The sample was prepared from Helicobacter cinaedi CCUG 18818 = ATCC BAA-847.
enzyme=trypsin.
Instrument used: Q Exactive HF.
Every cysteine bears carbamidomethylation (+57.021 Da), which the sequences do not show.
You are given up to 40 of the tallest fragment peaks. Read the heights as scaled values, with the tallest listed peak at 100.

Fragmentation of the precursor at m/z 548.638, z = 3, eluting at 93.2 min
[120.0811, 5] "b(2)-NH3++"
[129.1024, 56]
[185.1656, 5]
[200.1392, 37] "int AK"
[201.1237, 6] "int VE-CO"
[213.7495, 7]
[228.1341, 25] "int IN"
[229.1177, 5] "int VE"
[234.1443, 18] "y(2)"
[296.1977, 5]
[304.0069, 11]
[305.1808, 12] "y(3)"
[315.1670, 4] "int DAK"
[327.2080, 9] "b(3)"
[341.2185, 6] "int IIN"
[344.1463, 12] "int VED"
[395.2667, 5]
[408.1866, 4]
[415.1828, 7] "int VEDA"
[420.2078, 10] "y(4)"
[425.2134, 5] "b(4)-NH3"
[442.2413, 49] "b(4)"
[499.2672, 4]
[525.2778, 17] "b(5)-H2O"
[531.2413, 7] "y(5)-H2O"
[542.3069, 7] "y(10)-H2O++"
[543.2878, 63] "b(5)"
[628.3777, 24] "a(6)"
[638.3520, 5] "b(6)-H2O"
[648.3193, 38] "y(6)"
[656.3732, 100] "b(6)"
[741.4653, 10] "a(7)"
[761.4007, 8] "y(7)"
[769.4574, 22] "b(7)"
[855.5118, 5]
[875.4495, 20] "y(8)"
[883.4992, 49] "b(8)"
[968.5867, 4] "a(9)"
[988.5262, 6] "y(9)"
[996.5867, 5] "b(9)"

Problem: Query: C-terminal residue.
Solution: Serine (S).

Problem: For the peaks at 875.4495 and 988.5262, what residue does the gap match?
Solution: Peak-to-peak difference 113.0767; matches leucine or isoleucine (L/I), residue mass 113.0841.

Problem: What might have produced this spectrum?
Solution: RVAN[Deamidated]TIINIVEDAKS 98%

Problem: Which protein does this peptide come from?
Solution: DUF6815 domain-containing protein (HCBAA847_0066, A0AAI8MKN8), residues 358 to 372 (not unique: other genes encoding it, 1).

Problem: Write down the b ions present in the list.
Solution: b3, b4, b5, b6, b7, b8 and b9.

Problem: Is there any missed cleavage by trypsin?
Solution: The count is 2, after R1 and K14.